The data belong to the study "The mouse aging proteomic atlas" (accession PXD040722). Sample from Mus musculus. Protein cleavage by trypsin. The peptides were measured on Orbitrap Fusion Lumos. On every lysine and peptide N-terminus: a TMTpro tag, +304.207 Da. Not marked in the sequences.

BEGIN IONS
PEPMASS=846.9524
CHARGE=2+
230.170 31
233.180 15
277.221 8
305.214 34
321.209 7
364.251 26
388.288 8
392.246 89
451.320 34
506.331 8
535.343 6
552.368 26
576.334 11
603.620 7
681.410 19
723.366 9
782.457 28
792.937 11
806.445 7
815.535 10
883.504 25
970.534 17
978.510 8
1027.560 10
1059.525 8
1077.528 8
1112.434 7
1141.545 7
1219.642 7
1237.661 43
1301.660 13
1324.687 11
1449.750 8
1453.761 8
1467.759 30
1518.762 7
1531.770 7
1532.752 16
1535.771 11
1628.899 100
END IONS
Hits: {"SPSM(+15.99)STTETK": 0.99}
Mods: oxidation on M4
Monoisotopic mass: 1691.8897 Da
Mass error: +0.3 ppm
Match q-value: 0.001
Protein: Calpastatin (Cast, P51125)
Protein positions: 81-90
Species: Mus musculus
Observed mass: 1691.890 Da
Peak assignments:
392.246 b1
1237.661 y9-CH4SO
451.320 y1
305.214 intact tag
782.457 y4
364.251 a1
552.368 y2
883.504 y5
681.410 y3
970.534 y6
1301.660 y9
576.334 b3
723.366 b4
1141.545 b8
535.343 y2-NH3